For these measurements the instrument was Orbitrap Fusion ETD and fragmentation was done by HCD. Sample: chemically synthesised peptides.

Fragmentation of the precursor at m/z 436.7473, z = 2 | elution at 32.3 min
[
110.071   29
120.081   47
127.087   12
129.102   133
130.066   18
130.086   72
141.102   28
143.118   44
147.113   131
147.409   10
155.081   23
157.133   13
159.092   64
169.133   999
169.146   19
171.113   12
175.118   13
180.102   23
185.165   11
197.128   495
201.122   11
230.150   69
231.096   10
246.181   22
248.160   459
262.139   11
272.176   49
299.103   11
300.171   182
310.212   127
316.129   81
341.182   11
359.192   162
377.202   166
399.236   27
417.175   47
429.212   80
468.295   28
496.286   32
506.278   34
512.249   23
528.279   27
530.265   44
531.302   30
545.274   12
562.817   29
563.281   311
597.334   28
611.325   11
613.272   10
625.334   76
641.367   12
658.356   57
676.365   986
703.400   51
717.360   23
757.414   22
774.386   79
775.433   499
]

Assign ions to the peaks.
147.113 = y1+; 248.160 = y2+; 377.202 = y3+; 563.281 = y4+; 676.365 = y5+; 775.433 = y6+; 197.128 = b2+; 310.212 = b3+; 496.286 = b4+; 625.334 = b5+; 129.102 = y1-H2O+; 130.086 = y1-NH3+; 230.150 = y2-H2O+; 359.192 = y3-H2O+; 545.274 = y4-H2O+; 658.356 = y5-H2O+; 169.133 = a2+; 468.295 = a4+; 597.334 = a5+; 231.096 = internal-ET; 272.176 = internal-LW-CO; 300.171 = internal-LW; 316.129 = internal-WE; 399.236 = internal-VLW; 417.175 = internal-WET; 429.212 = internal-LWE; 528.279 = internal-VLWE; 530.265 = internal-LWET; 159.092 = imm W

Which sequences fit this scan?
#1 PVLWETK (near certain, 99%)

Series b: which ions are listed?
b2, b3, b4 and b5.